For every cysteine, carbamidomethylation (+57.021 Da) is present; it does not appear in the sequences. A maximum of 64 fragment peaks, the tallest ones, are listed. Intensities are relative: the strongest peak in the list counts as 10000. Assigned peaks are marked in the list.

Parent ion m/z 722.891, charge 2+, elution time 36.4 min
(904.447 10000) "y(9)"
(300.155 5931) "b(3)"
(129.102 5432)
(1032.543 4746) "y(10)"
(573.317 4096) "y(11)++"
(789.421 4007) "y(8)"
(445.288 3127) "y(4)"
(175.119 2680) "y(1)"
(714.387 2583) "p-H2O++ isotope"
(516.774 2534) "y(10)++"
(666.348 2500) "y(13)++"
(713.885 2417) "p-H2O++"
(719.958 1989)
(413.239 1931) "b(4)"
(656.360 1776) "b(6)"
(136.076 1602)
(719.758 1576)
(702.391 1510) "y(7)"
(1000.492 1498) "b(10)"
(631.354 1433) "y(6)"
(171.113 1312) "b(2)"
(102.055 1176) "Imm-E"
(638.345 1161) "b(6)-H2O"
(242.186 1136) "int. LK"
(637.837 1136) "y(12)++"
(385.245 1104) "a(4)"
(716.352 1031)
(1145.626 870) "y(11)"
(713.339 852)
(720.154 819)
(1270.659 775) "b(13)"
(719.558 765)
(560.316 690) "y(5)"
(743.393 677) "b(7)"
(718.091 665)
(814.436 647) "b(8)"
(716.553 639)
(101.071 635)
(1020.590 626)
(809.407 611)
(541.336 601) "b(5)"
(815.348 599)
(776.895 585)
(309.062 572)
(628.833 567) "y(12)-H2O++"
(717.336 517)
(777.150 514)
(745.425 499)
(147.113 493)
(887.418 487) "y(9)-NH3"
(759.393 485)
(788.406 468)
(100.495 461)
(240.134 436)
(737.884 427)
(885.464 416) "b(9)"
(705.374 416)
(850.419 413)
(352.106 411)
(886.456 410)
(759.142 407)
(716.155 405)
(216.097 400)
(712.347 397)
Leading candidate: LGELKDSAADAAKR, probability 99%
Formula: C60H105N19O22
Matched intensity: 71%
Backbone bonds with an ion: 11 of 13
Observed mass: 1443.767 Da
Order not shown by the fragments: A11-K13

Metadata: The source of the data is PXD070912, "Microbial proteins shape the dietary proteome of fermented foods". Conditions of this sample: material: tempeh; extract: SDS lysate, S-Trap tryptic peptides. Enzyme used for proteolysis: trypsin. Fragment spectra were generated by HCD and measured on Orbitrap Exploris 480.